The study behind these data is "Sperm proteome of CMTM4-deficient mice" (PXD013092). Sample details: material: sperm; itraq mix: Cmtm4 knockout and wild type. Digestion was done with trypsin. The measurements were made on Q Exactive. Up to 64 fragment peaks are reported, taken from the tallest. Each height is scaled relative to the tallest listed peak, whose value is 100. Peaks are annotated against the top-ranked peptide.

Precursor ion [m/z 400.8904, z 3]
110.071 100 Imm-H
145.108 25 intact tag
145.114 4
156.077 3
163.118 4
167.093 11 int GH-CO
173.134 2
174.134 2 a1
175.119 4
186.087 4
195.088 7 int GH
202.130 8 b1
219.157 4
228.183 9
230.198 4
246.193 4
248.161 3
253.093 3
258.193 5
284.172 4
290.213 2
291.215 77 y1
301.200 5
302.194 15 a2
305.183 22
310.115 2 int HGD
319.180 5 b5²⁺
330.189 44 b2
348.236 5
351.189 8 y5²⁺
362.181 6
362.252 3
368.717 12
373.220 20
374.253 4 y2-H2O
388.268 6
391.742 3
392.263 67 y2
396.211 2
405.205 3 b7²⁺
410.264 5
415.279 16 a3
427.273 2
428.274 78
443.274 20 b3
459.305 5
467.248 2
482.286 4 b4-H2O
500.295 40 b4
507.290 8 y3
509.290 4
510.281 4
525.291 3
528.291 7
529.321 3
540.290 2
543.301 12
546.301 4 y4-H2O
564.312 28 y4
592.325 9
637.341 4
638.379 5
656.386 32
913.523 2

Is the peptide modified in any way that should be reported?
Yes. To report: an iTRAQ 4-plex tag on the N-terminus and an iTRAQ 4-plex tag on K9.

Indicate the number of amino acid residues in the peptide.
The peptide is 9 residues long.

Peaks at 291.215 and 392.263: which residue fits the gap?
A gap of 101.048 fits threonine (T), residue mass 101.048.

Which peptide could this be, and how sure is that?
[iTRAQ4plex]-GQLGHGDTK[iTRAQ4plex]
ID confidence: 0.99

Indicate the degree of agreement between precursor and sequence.
Theory gives m/z 400.8907; the error is then -0.7 ppm.